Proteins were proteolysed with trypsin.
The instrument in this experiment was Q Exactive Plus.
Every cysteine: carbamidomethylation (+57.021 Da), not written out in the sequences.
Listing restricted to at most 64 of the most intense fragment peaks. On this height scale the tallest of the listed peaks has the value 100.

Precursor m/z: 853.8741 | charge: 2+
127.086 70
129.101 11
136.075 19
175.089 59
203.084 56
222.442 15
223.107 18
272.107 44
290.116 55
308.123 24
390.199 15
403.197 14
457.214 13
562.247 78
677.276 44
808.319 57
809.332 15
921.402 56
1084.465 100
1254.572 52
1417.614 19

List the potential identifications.
AMSYGLYLMDGDNEK (99%)

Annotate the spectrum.
y1-18	129.101
imm Y	136.075
a2	175.089
b2	203.084
b3-18	272.107
b3	290.116
internal-SYG	308.123
y3	390.199
y5	562.247
y6	677.276
y7	808.319
y8	921.402
y9	1084.465
y11	1254.572

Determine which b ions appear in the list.
b2 and b3.